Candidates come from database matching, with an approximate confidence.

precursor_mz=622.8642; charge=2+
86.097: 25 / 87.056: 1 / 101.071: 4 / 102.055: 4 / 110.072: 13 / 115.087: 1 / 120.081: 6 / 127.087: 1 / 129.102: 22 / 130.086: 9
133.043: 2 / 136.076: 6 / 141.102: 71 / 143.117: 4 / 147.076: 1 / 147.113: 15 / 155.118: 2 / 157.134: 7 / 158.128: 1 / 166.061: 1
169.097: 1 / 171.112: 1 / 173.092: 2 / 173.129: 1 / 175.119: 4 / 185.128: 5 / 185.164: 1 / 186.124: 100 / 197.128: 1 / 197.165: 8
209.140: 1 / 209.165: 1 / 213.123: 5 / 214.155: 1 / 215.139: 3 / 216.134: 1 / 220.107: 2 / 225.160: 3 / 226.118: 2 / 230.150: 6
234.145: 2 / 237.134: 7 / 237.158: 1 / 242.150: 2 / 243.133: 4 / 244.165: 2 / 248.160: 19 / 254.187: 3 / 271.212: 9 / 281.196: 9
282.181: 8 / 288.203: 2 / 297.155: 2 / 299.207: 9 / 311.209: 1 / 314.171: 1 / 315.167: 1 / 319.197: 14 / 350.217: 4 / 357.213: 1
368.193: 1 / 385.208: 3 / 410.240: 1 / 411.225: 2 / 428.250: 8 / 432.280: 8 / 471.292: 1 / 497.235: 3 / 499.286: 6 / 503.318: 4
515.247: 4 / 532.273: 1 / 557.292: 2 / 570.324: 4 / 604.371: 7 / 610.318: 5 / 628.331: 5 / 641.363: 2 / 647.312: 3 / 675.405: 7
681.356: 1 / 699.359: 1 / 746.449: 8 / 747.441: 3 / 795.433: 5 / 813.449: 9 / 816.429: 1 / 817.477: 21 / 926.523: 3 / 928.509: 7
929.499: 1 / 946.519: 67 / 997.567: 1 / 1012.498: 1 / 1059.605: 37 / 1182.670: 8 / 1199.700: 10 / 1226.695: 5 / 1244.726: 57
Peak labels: y1 147.113 | y2 248.160 | y3 319.197 | y4 432.280 | y5 503.318 | y6 604.371 | y7 675.405 | y9 817.477 | y10 946.519 | y11 1059.605 | b1 186.124 | b2 299.207 | b3 428.250 | b4 499.286 | b5 570.324 | b6 641.363 | b8 813.449 | b9 926.523 | b10 997.567 | y1-H2O 129.102 | y1-NH3 130.086 | y2-H2O 230.150 | y10-H2O 928.509 | y10-NH3 929.499 | b2-H2O 281.196 | b2-NH3 282.181 | b3-H2O 410.240 | b3-NH3 411.225 | b8-H2O 795.433 | a1 158.128 | a2 271.212 | a4 471.292 | prec 1244.726 | int AL-CO 157.134 | int AT 173.092 | int AL 185.128 | int LE-CO 215.139 | int LE 243.133 | int LEA 314.171 | int AAAT 315.167 | int ATAL 357.213 | int LEAA 385.208 | immonium L/I 86.097 | immonium E 102.055
Sequence: (cam)-KLEAAATALATK
Match probability: 0.80
Alternative assignments: K(cam)LEAAATALATK, 0.10
The site of the modification is ambiguous.
Protein: Large ribosomal subunit protein uL4 (Rpl4, Q9D8E6) | Position in protein: 353-364

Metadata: Origin (species): Mus musculus. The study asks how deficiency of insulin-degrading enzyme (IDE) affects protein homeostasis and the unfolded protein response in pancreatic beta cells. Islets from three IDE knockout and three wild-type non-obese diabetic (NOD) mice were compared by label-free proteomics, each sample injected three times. Conditions of this sample: strain: NOD; material: pancreatic islets. Peptides were produced with trypsin as the protease. Recorded on timsTOF. Charge deconvolution was applied to those fragments whose charge was readable.